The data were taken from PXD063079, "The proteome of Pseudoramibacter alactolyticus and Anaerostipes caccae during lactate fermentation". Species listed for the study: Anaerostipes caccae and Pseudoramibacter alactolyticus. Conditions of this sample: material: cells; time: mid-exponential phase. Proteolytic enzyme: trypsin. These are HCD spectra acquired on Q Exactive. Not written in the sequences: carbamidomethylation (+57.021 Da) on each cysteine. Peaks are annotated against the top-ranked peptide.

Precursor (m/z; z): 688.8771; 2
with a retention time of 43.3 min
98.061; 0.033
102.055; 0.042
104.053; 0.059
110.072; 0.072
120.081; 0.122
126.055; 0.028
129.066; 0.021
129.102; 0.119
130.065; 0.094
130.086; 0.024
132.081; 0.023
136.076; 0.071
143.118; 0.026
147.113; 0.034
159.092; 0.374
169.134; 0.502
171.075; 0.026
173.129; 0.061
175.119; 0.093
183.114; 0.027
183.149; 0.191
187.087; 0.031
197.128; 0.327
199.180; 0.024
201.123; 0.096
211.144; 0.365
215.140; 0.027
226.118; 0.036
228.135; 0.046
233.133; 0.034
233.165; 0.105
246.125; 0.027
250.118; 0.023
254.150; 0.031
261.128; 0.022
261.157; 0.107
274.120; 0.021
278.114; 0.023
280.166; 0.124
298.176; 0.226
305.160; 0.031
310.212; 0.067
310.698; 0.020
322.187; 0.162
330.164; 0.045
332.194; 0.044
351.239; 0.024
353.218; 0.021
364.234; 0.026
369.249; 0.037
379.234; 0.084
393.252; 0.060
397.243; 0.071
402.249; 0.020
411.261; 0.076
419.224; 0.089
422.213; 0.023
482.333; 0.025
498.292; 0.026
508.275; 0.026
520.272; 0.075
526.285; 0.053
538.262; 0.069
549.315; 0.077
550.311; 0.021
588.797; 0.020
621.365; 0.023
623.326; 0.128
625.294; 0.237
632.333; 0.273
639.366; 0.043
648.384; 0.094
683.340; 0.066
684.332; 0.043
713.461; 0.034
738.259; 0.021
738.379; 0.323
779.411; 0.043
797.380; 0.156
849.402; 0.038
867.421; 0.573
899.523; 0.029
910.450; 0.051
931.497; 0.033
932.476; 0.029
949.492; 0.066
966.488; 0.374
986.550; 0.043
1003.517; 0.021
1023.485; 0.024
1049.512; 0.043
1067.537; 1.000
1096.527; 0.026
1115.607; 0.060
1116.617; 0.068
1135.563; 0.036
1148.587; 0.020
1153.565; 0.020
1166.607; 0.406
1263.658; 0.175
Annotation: y1 (175.12) | y2 (322.19) | y4 (538.26) | y5 (625.29) | y6 (738.38) | y7 (867.42) | y8 (966.49) | y9 (1067.54) | y10 (1166.61) | y11 (1263.66) | y11++ (632.33) | b2 (211.14) | b3 (310.21) | b4 (411.26) | b6 (639.37) | y2-NH3 (305.16) | y7-H2O (849.40) | y10-H2O (1148.59) | y11-H2O++ (623.33) | b4-H2O (393.25) | b6-H2O (621.37) | a2 (183.15) | internal-PV-CO (169.13) | internal-VT-CO (173.13) | internal-VT-H2O (183.11) | internal-PV (197.13) | internal-VT (201.12) | internal-PVT-H2O (280.17) | internal-PVT (298.18) | internal-TVE (330.16) | internal-PVTV (397.24) | internal-PVTVE (526.29) | imm(E) (102.06) | imm(F) (120.08)
Candidates, best first: {"IPVTVELSSEFR": "confident"}
Modified residues: none; Mass error: +3.6 ppm; Intensity explained: 67%; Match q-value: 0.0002; From protein: Glutamine--fructose-6-phosphate aminotransferase [isomerizing] (glmS, B0MBM7); Position in protein: 318-329; Organism: Anaerostipes caccae
Probable second peptide in the scan: LIHGQVMTSWLNYTSANK, 3+, precursor 688.35. Ions: y1 (147.11) | y2 (261.16) | y3 (332.19) | b3 (364.23) | y4 (419.22) | y5 (520.27) | b5 (549.32) | b6 (648.38) | y6 (683.34) | y7 (797.38)